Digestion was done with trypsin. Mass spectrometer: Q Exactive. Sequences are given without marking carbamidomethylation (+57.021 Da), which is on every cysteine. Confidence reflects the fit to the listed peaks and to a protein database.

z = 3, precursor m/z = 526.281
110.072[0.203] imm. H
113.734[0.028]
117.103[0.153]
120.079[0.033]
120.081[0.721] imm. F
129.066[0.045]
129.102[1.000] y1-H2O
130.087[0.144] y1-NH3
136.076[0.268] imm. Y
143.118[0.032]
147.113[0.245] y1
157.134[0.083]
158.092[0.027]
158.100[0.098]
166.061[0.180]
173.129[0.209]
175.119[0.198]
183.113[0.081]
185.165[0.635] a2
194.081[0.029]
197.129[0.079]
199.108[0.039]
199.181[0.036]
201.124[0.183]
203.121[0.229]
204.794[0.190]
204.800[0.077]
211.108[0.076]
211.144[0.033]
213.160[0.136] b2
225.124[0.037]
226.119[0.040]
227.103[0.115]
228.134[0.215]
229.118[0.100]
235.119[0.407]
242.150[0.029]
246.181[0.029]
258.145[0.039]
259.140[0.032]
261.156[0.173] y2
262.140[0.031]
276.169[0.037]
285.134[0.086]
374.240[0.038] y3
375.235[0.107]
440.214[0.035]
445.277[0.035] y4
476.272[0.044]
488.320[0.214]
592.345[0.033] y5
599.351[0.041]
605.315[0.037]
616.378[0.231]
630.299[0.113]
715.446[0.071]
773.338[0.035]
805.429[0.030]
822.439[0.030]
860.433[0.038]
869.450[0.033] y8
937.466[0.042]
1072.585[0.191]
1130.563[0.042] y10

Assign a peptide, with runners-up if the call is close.
LVPHFNGGYFAINK 99%

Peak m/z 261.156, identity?
Peak m/z 261.156 -> y2: the last 2 residues (NK), charge 1+.

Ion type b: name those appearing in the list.
b2.

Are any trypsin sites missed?
The peptide contains none.